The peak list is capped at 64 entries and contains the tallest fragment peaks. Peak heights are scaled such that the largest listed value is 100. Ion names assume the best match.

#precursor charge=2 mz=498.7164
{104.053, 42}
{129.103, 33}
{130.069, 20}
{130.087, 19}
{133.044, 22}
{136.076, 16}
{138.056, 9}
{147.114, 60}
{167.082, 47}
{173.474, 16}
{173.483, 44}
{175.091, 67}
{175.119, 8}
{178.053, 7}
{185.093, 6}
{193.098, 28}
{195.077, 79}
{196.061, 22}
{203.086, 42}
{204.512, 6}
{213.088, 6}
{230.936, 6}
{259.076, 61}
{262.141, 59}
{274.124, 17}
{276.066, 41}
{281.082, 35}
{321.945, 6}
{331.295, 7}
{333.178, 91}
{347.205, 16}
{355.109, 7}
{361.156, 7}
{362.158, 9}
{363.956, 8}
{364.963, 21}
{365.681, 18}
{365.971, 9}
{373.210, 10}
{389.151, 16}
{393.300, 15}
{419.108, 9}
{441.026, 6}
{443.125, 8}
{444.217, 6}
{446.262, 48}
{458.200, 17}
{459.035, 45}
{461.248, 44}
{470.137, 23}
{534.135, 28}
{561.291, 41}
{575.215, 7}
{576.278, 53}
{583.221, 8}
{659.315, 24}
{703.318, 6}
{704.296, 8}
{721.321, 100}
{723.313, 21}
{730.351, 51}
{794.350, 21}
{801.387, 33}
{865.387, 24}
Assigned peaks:
- 104.053: immonium M
- 175.091: a2
- 175.119: y1
- 203.086: b2
- 274.124: b3
- 347.205: y3
- 362.158: y6^2
- 461.248: y4
- 576.278: y5
- 659.315: y6-64
- 723.313: y6
- 730.351: y7-64
- 794.350: y7
- 801.387: y8-64
- 865.387: y8
Potential peptides:
1. MAAM[Oxidation]DNATR 99%
Modified residues: oxidation on M4
Chemical formula: C37H65N13O15S2
Theoretical neutral mass: 995.4165 Da
Intensity explained: 28%
Bond coverage: 7 of 8
Taxon: Nitratidesulfovibrio vulgaris
Observed mass: 995.418 Da

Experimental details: Sampled organism(s): Nitratidesulfovibrio vulgaris str. Hildenborough. Recorded for this sample: strain: Hildenborough DSM 644; material: whole cell pellet; treatment: no sulfamethoxazole; dose: 0 µM; medium: hydrogen, acetate, sulfate; time: day 31, late stationary phase; extract: tryptic digest of crude extract. Proteins were proteolysed with trypsin. The spectra come from Orbitrap Fusion, and fragmentation was by HCD.